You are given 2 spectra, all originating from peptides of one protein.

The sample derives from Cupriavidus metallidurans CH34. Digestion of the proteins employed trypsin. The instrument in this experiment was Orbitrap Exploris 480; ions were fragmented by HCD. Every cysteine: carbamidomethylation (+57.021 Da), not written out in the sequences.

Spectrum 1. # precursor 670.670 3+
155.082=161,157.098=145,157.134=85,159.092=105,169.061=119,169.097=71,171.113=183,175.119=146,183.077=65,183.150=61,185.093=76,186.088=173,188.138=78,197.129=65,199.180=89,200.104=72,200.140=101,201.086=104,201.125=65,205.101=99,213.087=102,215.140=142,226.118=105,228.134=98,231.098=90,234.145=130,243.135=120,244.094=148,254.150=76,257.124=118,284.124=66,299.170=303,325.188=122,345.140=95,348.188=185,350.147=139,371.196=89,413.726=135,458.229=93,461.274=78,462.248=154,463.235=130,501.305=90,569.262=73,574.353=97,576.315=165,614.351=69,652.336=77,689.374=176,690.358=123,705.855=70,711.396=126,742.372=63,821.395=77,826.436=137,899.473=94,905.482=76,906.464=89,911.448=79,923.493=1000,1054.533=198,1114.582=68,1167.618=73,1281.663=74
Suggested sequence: LGQAETENLMPHDLINSK [firm, 99%]
Fragment annotation: {"171.113": "b(2)", "183.077": "AE-H2O internal", "186.088": "GQ internal", "200.104": "QA internal", "200.140": "NL-CO internal", "201.086": "AE internal", "213.087": "ET-H2O internal", "228.134": "NL internal", "231.098": "ET internal", "234.145": "y(2)", "244.094": "EN internal", "257.124": "GQA internal", "299.170": "b(3)", "345.140": "TEN internal", "348.188": "y(3)", "350.147": "PHD internal", "413.726": "y(7)²⁺", "461.274": "y(4)", "462.248": "y(8)²⁺", "574.353": "y(5)", "576.315": "PHDLI internal", "689.374": "y(6)", "690.358": "PHDLIN internal", "705.855": "y(12)²⁺", "826.436": "y(7)", "905.482": "y(8)-H2O", "906.464": "y(8)-NH3", "911.448": "y(16)-H2O²⁺", "923.493": "y(8)", "1054.533": "y(9)", "1167.618": "y(10)", "1281.663": "y(11)"}

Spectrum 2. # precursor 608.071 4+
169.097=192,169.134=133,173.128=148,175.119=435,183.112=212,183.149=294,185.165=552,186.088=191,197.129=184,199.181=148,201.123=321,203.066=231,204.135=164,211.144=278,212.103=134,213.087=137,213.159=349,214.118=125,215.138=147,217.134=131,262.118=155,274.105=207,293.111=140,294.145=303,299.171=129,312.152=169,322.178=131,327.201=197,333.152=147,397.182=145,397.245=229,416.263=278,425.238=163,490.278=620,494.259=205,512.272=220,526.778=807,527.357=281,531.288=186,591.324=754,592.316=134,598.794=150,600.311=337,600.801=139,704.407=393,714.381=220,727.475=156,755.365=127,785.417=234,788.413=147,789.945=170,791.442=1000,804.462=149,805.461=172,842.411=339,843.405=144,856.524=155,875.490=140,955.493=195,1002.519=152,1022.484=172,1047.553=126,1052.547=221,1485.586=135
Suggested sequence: KSEGLQAAFNAIFPISSHN[Deamidated]GLAR [firm, 98%]
Fragment annotation: {"175.119": "y(1)", "274.105": "SEG internal", "299.171": "GLQ internal", "322.178": "b(6)²⁺", "416.263": "y(4)", "526.778": "y(10)²⁺", "531.288": "y(5)", "600.311": "y(11)²⁺", "714.381": "b(7)", "785.417": "b(8)", "842.411": "y(8)", "955.493": "y(9)", "1052.547": "y(10)"}

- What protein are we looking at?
  DNA-directed RNA polymerase subunit beta (rpoB, Q1LI20).

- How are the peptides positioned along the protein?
  KSEGLQAAFNAIFPISSHNGLAR (49-71), LGQAETENLMPHDLINSK (483-500).

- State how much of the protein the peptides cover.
  They cover 41 of 1368 residues (3%).